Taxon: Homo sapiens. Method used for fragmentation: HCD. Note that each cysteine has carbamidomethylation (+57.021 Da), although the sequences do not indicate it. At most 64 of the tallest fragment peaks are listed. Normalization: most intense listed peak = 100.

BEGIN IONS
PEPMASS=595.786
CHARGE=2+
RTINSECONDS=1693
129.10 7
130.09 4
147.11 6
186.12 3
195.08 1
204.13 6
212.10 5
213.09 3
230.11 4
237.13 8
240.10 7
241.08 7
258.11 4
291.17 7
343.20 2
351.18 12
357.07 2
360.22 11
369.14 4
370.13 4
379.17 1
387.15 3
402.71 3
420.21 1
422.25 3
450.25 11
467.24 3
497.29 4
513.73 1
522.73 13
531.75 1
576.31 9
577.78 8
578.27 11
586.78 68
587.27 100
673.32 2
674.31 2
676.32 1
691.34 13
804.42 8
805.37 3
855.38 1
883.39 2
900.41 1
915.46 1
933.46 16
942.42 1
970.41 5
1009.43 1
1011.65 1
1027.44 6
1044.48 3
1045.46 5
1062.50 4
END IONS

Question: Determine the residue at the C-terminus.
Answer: Lysine, symbol K.

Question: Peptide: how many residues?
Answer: It contains 10 residues.

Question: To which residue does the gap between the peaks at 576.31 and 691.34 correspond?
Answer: A gap of 115.03 fits aspartate (D), residue mass 115.03.

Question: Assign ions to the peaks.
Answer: y1-H2O at 129.10 | y1-NH3 at 130.09 | y1 at 147.11 | y2-H2O at 186.12 | y2 at 204.13 | a2 at 230.11 | b2-H2O at 240.10 | b2-NH3 at 241.08 | b2 at 258.11 | y3 at 291.17 | b3-H2O at 369.14 | b3-NH3 at 370.13 | b3 at 387.15 | y7++ at 402.71 | y4 at 420.21 | y8++ at 467.24 | b9-H2O++ at 513.73 | b9++ at 522.73 | y9++ at 531.75 | y5 at 576.31 | precursor-H2O++ at 586.78 | precursor-NH3++ at 587.27 | y6-H2O at 673.32 | y6-NH3 at 674.31 | y6 at 691.34 | y7 at 804.42 | b7-NH3 at 883.39 | b7 at 900.41 | y8-H2O at 915.46 | y8 at 933.46 | b8-NH3 at 970.41 | b9-NH3 at 1027.44 | b9 at 1044.48 | y9-NH3 at 1045.46 | y9 at 1062.50

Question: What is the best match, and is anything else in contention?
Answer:
  QEEIDRESGK	almost certain, 99%